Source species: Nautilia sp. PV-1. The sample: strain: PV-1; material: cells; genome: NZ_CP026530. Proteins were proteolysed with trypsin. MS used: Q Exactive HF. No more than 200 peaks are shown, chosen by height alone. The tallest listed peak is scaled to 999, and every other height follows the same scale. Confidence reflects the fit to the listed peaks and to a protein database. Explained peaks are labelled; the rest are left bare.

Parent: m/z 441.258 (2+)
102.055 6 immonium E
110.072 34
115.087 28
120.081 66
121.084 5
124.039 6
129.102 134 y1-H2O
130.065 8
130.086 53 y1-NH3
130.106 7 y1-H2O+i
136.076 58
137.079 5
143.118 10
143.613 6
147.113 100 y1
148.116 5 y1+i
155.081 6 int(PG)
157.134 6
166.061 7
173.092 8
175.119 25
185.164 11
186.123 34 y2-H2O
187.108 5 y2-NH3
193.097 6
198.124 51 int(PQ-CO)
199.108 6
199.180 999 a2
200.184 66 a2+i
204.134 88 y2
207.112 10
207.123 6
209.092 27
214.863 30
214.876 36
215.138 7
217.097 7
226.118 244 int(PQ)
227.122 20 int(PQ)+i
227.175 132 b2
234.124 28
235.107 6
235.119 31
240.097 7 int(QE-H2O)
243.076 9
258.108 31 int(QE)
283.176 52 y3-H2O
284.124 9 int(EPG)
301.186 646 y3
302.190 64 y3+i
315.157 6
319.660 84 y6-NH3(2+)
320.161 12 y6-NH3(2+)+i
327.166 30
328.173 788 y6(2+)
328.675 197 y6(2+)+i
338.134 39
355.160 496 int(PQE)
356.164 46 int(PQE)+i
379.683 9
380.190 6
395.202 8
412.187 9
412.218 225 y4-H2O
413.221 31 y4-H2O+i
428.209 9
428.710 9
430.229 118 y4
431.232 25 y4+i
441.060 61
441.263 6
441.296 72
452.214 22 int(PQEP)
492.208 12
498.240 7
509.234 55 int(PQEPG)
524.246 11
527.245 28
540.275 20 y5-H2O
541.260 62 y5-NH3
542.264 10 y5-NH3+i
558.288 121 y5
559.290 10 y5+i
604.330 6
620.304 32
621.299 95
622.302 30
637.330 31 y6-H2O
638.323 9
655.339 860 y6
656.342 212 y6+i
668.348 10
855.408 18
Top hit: LIPQEPGK
Match probability: 0.99
Intensity explained: 86%; Residues whose order the peaks leave open: none